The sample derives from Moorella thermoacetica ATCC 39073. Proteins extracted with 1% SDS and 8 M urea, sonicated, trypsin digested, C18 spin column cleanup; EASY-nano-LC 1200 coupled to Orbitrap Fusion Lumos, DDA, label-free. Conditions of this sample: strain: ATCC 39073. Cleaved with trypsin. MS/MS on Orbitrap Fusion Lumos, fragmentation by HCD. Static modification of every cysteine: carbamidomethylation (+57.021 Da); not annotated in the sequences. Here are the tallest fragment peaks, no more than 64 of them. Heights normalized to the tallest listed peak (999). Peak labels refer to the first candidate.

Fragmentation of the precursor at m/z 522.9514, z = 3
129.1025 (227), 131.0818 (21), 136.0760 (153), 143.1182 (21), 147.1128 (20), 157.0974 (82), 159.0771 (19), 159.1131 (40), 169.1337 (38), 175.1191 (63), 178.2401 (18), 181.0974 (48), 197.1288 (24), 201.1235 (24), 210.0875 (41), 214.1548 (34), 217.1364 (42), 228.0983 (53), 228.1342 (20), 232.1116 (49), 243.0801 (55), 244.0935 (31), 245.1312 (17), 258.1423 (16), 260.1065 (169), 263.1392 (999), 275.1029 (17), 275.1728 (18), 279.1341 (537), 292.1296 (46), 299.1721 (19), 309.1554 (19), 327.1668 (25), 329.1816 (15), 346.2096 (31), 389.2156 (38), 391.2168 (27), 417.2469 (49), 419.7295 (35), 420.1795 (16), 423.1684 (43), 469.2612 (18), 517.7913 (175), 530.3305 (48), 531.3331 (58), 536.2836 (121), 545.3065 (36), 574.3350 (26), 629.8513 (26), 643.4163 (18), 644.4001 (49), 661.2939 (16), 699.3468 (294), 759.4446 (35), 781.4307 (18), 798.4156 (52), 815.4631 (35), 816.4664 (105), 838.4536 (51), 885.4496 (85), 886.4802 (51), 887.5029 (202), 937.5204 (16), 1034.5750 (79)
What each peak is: 136.08 = imm. Y; 175.12 = y1; 275.10 = b2-NH3; 292.13 = b2; 391.22 = y7++; 419.73 = y8++; 469.26 = y9++; 517.79 = y10++; 545.31 = y5; 574.34 = y11++; 629.85 = y12-NH3++; 781.43 = y7; 838.45 = y8; 937.52 = y9; 1034.58 = y10
Proposed sequence: YQQIPVGHVEAGLR (prob. 99%)
Molecular formula: C70H111N21O20
Monoisotopic mass: 1565.8314 Da
Error: +0.6 ppm
Cleavages seen: 8 of 13
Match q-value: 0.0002
Observed mass: 1565.832 Da
Termini: one end was not made by the enzyme